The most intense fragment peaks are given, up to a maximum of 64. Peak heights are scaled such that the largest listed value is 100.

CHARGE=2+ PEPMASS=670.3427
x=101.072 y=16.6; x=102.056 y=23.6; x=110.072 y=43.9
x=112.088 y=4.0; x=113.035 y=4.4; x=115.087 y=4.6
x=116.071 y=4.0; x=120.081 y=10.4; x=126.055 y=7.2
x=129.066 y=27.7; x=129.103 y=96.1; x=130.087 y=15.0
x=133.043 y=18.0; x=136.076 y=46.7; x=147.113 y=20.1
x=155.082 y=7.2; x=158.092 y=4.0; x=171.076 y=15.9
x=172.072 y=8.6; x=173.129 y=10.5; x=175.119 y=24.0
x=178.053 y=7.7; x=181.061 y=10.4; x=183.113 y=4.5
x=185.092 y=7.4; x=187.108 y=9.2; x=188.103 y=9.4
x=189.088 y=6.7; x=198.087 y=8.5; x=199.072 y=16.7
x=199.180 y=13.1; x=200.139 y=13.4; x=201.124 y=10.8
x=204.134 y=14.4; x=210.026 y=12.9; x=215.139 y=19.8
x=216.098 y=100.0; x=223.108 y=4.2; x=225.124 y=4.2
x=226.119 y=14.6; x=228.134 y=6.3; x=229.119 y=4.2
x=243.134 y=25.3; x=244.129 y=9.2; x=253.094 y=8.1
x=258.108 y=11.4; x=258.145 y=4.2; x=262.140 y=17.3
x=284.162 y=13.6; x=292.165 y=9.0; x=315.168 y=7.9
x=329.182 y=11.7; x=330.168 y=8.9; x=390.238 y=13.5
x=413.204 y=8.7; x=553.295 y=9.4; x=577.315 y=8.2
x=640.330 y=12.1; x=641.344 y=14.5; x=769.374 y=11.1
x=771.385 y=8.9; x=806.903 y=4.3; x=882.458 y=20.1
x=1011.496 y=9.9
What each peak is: y1 +K (147.113), y2 +D (262.140), y3 +K (390.238), y4 +Y (553.295), y5 +S (640.330), y6 +E (769.374), y7 +L (882.458), y8 +E (1011.496), b2 +TN (216.098), b3 +L (329.182), y1-18 (129.103), y1-17 (130.087), y2-18 (244.129), b2-18 (198.087), b2-17 (199.072), a2 (188.103), internal LES (330.168), E immonium (102.056), Y immonium (136.076)
Candidate: TNLELESYKDK, very high
Precursor error: +3.1 ppm
Backbone bonds with an ion: 9 of 10
Neutral mass: 1338.671 Da
Order taken from the database: T1-N2

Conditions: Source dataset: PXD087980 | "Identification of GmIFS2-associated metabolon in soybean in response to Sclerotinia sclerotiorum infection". In terms of species, the sample is from Glycine max. Conditions of this sample: strain: Williams 82; material: stem; genotype: GmIFS2-YFP transgenic; treatment: Sclerotinia sclerotiorum infection; extract: anti-GFP co-immunoprecipitation. Proteolysis: trypsin. Spectra from Q Exactive.